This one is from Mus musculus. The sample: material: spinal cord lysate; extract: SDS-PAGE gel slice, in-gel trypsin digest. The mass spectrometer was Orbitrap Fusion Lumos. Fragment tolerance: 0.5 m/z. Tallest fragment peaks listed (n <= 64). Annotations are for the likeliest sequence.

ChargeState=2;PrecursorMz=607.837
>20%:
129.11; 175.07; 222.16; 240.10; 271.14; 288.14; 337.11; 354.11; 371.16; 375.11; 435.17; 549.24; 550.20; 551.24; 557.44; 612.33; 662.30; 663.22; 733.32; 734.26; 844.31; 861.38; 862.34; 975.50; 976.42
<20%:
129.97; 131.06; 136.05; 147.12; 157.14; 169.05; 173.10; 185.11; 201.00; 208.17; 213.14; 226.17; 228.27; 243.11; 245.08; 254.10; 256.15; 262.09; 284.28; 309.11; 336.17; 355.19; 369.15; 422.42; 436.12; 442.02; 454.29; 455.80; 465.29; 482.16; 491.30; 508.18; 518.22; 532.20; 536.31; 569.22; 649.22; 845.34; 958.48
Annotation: 175.07 = y1 +R; 288.14 = y2 +L; 435.17 = y3 +F; 549.24 = y4 +N; 662.30 = y5 +I; 733.32 = y6 +A; 861.38 = y7 +Q; 975.50 = y8 +N; 240.10 = b2 +(-nh3)-QK; 354.11 = b3 +N; 482.16 = b4 +Q; 157.14 = y1-H2O; 271.14 = y2-NH3; 532.20 = y4-NH3; 958.48 = y8-NH3; 336.17 = b3-H2O; 337.11 = b3-NH3; 649.22 = b6-NH3; 436.12 = y3 13C; 550.20 = y4 13C; 663.22 = y5 13C; 734.26 = y6 13C; 862.34 = y7 13C; 976.42 = y8 13C
Possible peptides: {"(-nh3)-QKNQAINFLR": "99%"}
Modified residues: ammonia loss on the N-terminus
Molecular formula: C54H87N17O15
Calculated monoisotopic mass: 1213.6568 Da
Intensity explained: 53%
Taxon: Mus musculus
Precursor neutral mass: 1213.659 Da
Residues whose order the peaks leave open: Q1-K2